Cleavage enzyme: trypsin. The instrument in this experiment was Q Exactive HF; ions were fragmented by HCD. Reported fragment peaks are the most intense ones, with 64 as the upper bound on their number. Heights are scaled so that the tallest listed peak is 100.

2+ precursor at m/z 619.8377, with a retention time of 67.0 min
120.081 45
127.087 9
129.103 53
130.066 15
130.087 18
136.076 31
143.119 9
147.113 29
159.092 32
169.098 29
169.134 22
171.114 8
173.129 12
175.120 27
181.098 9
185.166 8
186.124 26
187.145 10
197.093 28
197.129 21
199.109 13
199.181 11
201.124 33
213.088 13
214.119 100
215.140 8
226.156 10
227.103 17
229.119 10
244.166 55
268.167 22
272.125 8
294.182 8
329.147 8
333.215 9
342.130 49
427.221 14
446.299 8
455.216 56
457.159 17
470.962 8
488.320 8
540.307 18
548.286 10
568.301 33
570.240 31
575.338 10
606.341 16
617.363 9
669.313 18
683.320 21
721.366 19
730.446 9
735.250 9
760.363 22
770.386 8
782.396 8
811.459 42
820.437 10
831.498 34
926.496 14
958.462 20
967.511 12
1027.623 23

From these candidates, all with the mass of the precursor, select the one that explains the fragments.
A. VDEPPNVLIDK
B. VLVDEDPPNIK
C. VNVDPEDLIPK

C, namely VNVDPEDLIPK. b and y ions matched in the spectrum: 1 for A, 1 for B and 4 for C.

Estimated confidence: 0.99
Marked peaks: 214.119 [b2], 455.216 [internal PEDL], 244.166 [y2], 129.103 [y1-H2O], 342.130 [internal DPE], 811.459 [y7], 568.301 [internal PEDLI], 147.113 [y1], 197.093 [b2-NH3], 186.124 [a2], 130.087 [y1-NH3], 457.159 [internal DPED], 226.156 [y2-H2O], 329.147 [internal NVD]